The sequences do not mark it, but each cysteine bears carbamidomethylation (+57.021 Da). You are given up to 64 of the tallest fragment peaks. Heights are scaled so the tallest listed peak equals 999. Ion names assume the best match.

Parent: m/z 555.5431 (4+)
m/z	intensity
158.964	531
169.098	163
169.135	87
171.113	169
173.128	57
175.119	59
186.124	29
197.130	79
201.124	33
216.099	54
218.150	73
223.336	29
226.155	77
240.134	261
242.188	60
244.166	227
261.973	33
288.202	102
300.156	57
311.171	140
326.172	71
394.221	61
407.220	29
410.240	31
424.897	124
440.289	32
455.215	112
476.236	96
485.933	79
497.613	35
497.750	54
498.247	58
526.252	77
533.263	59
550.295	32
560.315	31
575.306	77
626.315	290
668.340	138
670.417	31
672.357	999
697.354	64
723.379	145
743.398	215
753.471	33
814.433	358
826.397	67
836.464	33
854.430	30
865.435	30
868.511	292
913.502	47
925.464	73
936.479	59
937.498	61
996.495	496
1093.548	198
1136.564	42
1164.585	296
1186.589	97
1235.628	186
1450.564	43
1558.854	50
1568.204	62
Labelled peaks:
| m/z | ion |
|---|---|
| 218.150 | y2+ |
| 476.236 | y4+ |
| 575.306 | y5+ |
| 672.357 | y6+ |
| 743.398 | y7+ |
| 814.433 | y8+ |
| 913.502 | y9+ |
| 171.113 | b2+ |
| 300.156 | b3+ |
| 854.430 | b8+ |
| 925.464 | b9+ |
| 996.495 | b10+ |
| 1093.548 | b11+ |
| 1164.585 | b12+ |
| 1235.628 | b13+ |
| 201.124 | y2-NH3+ |
| 169.098 | int AP |
| 169.135 | int PV-CO |
| 197.130 | int PV |
| 226.155 | int PK |
| 240.134 | int AAP |
| 311.171 | int AAPA |
| 326.172 | int PVE |
| 410.240 | int PAAAV |
| 455.215 | int PVEE |
| 526.252 | int PVEEA |
| 626.315 | int PKEEAA |
Rank 1: AVEAPKEEAAPAAAVAAPVEEAK, probability 99%
Molecular formula: C97H159N25O34
Monoisotopic mass: 2218.1481 Da
Precursor error: -2.2 ppm
Intensity explained: 61%
Backbone bonds with an ion: 15 of 22
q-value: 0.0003
Measured neutral mass: 2218.143 Da
Residues the ladder does not order: A1-V2, A4-E8, A22-K23

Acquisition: The origin of the sample is Verticillium dahliae JR2. The sample: strain: JR2; material: mycelium; medium: simulated xylem medium; time: 2 days; extract: GFP pull-down eluate. For digestion, trypsin was used. The data come from Q Exactive HF. Fragment m/z values are singly charged equivalents where a charge could be assigned, and as recorded otherwise.